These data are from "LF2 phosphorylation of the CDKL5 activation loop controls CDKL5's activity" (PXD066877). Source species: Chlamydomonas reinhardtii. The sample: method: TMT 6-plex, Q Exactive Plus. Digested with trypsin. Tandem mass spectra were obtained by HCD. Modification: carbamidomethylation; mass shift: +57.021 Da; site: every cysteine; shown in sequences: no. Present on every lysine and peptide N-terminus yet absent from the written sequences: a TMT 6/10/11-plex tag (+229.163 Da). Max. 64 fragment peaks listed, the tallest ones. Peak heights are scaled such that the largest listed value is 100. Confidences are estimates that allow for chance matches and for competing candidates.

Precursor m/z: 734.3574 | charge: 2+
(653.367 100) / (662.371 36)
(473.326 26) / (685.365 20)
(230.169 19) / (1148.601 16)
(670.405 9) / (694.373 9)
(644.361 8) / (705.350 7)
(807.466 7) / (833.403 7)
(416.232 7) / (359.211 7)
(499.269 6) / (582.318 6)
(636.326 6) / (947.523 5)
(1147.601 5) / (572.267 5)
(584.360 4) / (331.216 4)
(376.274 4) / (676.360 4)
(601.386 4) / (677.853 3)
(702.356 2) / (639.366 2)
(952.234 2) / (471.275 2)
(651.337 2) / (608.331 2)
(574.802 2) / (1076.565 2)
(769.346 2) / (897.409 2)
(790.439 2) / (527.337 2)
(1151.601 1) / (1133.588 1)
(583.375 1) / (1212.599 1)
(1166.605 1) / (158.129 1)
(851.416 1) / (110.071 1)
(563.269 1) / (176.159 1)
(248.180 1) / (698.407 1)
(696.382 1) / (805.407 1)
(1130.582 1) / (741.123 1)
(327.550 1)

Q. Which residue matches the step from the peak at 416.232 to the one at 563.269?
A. Subtraction gives 147.037, which matches the residue mass of methionine (M) with oxidation (147.035).

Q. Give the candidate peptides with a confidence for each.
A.
#1 EGM[+15.9949]HS[+79.9663]QPK | confident

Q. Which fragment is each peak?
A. 110.071: imm(H), 230.169: whole tag, 331.216: a1+, 359.211: b1+, 376.274: y1+, 416.232: b2+, 473.326: y2+, 499.269: b3-CH4SO+, 563.269: b3+, 583.375: y3-H2O+, 584.360: y3-NH3+, 601.386: y3+, 636.326: b4-CH4SO+, 670.405: y4-H3PO4+, 685.365: precursor-H3PO4++, 702.356: precursor-CH4SO++, 769.346: b5-H3PO4+, 807.466: y5-H3PO4+, 897.409: b6-H3PO4+

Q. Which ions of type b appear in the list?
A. b1, b2 and b3.